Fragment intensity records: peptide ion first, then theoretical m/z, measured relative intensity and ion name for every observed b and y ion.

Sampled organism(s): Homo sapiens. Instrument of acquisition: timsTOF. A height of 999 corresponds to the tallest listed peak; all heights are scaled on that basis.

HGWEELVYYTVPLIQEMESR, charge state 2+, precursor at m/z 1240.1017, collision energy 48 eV
    1014.468  999 b8
    851.405  731 b7
    1465.736  721 y12
    1102.556  694 y9
    1377.647  389 b11

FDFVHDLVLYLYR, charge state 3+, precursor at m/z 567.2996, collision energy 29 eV
    614.330  999 y4
    596.330  566 y9^2+
    451.266  560 y3
    727.414  482 y5
    826.482  347 y6
    776.912  322 y12^2+
    381.166  255 b6^2+
    874.409  252 b7
    973.478  247 b8
    307.668  238 y4^2+
    338.182  236 y2
    437.708  190 b7^2+
    323.653  189 b5^2+
    719.398  181 y11^2+
    1249.625  143 b10
    263.103  125 b2
    1054.593  125 y8
    509.239  120 b4
    646.298  100 b5
    1086.562  95 b9
    1290.720  82 y10
    761.325  78 b6
    939.566  73 y7
    1191.652  71 y9
    410.171  70 b3

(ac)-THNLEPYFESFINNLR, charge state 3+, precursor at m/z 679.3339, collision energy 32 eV
    516.289  999 y4
    629.373  816 y5
    281.124  533 b2
    992.516  514 y8
    367.677  441 b6^2+
    637.294  441 b5
    776.441  394 y6
    395.167  290 b3
    734.347  274 b6
    388.724  271 y6^2+
    508.251  259 b4
    863.473  224 y7
    1139.584  202 y9
    1260.553  161 b10
    522.743  158 b8^2+
    587.264  158 b9^2+
    897.410  117 b7
    1044.479  91 b8
    1407.622  76 b11

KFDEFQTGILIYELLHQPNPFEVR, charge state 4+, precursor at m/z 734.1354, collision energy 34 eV
    646.848  999 b11^2+
    675.370  940 y11^2+
    877.965  782 y14^2+
    1066.520  611 b9
    1144.092  605 b19^2+
    533.764  598 b9^2+
    520.240  506 b4
    1123.564  434 y9
    821.423  421 y13^2+
    934.507  408 y15^2+
    647.351  329 y5
    1179.604  329 b10
    1236.648  322 y10
    858.447  289 y7
    667.309  230 b5
    1349.732  197 y11
    953.436  164 b8

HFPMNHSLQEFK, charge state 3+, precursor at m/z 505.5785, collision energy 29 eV
    615.800  999 y10^2+
    751.398  667 y6
    285.135  619 b2
    501.754  613 y8^2+
    546.756  514 b9^2+
    611.277  472 b10^2+
    426.185  434 b7^2+
    314.139  373 b5^2+
    294.181  338 y2
    689.335  335 y11^2+
    551.282  322 y4
    423.224  313 y3
    444.732  313 y7^2+
    376.203  306 y6^2+
    627.271  306 b5
    482.727  300 b8^2+
    382.668  294 b6^2+
    513.228  278 b4
    212.116  274 y3^2+
    1002.500  201 y8
    664.366  198 y5
    964.446  147 b8
    764.330  144 b6
    888.457  112 y7

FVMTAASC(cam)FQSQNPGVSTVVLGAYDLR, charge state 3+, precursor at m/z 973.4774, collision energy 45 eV
    694.352  999 y6
    403.230  635 y3
    550.269  593 b5
    247.144  567 b2
    807.436  505 y7
    723.901  489 y14^2+
    906.504  479 y8
    378.185  463 b3
    868.369  432 b8
    780.923  390 y15^2+
    1005.573  380 y9
    621.307  375 b6
    708.339  338 b7
    1185.081  317 y22^2+
    1143.496  302 b10
    479.232  270 b4
    637.330  260 y5
    1106.620  250 y10
    1193.652  234 y11
    1230.528  193 b11
    1472.630  193 b13
    566.293  182 y4
    1386.178  151 y26^2+
    1446.795  146 y14

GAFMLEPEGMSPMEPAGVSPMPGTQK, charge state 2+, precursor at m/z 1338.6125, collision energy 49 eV
    1675.716  999 b16
    530.293  975 y5
    649.301  855 b6
    1063.459  842 b10
    758.387  782 y7
    1378.584  770 b13
    845.419  698 y8
    1526.734  421 y15
    1613.766  397 y16
    1169.598  385 y12

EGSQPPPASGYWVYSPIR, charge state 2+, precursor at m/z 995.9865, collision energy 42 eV
    635.351  999 y5
    385.256  616 y3
    734.420  602 y6
    402.162  500 b4
    1395.706  486 y12
    851.389  417 b9
    1492.758  370 y13
    1140.584  329 y9
    1298.653  315 y11
    1227.616  287 y10
    1356.622  287 b13
    1589.811  267 y14

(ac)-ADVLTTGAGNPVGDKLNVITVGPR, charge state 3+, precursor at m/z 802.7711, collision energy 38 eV
    328.150  999 b3
    983.539  461 y20^2+
    882.492  406 y18^2+
    606.359  380 y11^2+
    818.462  271 y16^2+
    933.016  218 y19^2+
    548.846  211 y10^2+
    1147.129  209 y23^2+
    732.930  206 y14^2+
    441.234  204 b4
    1089.616  200 y22^2+
    634.870  190 y12^2+
    853.981  174 y17^2+
    642.393  158 y6
    529.309  153 y5
    329.193  151 y3
    942.453  144 b10
    542.282  140 b5
    1040.081  137 y21^2+
    968.589  133 y9
    741.462  128 y7
    828.410  122 b9
    855.505  122 y8
    789.952  110 y15^2+
    882.960  98 b18^2+
    229.082  90 b2
    643.330  89 b6
    1039.505  89 b11
    1464.853  87 y14
    771.388  82 b8
    1211.711  55 y11
    1268.732  55 y12

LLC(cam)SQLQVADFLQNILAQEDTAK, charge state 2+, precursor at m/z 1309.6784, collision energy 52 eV
    563.267  999 y5
    434.225  933 y4
    843.439  826 b7
    942.508  809 b8
    387.206  710 b3
    602.297  694 b5
    1102.574  611 y10
    1676.849  611 y15
    1013.545  503 b9
    762.363  495 y7
    691.326  462 y6
    715.381  462 b6
    1128.572  421 b10
    875.447  363 y8
    1230.632  297 y11
    1343.717  289 y12
    1605.812  256 y14

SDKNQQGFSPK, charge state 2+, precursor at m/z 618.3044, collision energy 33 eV
    791.405  999 y7
    758.343  434 b7
    445.204  399 b4
    331.198  373 y3
    663.346  343 y6
    701.321  328 b6
    244.166  298 y2
    992.443  262 b9
    478.266  227 y4
    573.263  212 b5
    905.411  177 b8
    535.287  151 y5
    905.448  141 y8

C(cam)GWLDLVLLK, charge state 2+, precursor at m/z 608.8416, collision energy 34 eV
    700.460  999 y6
    813.544  967 y7
    404.139  644 b3
    999.624  398 y8
    1056.645  375 y9
    517.223  366 b4
    745.334  295 b6
    472.349  292 y4
    260.197  232 y2
    373.281  212 y3
    585.433  209 y5
    844.402  203 b7
    632.250  198 b5
    218.059  195 b2

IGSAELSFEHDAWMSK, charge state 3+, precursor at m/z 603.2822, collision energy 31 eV
    575.753  999 y9^2+
    619.269  879 y10^2+
    658.341  807 b7
    675.811  767 y11^2+
    329.182  735 b4
    819.367  663 y14^2+
    365.185  607 y3
    258.145  567 b3
    737.329  551 y6
    874.388  551 y7
    847.878  408 y15^2+
    1237.531  400 y10
    1150.499  384 y9
    1003.430  248 y8

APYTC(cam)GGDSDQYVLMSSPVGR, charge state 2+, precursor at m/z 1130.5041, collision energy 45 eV
    602.326  999 y6
    733.366  946 y7
    1236.641  789 y11
    909.341  762 b9
    1152.426  579 b11
    846.450  473 y8